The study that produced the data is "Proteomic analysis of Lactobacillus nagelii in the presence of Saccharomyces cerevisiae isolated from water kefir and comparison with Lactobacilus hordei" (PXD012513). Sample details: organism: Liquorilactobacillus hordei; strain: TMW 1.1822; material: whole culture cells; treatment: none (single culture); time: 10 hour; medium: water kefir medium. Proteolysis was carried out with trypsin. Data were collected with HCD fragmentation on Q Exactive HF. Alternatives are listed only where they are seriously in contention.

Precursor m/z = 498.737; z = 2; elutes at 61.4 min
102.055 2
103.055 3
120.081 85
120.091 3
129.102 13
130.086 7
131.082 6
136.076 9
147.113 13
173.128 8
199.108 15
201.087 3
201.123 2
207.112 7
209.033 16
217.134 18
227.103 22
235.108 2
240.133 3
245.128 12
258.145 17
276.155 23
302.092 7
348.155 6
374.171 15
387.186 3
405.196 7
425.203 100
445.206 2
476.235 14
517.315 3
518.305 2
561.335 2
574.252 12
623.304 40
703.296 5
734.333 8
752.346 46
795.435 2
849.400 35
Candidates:
#1 FPEFAEEK, probability 99%
Modified residues: none | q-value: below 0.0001 | Stretches of unproven order: none
Labelled peaks:
immonium E 102.055
immonium F 120.081
y1-H2O+ 129.102
y1-NH3+ 130.086
y1+ 147.113
internal-PE-CO 199.108
internal-AE 201.087
a2+ 217.134
internal-PE 227.103
b2+ 245.128
y2-H2O+ 258.145
y2+ 276.155
internal-EFA 348.155
b3+ 374.171
y3-H2O+ 387.186
y3+ 405.196
y7++ 425.203
internal-PEFA 445.206
y4+ 476.235
internal-PEFAE 574.252
y5+ 623.304
internal-PEFAEE 703.296
y6-H2O+ 734.333
y6+ 752.346
y7+ 849.400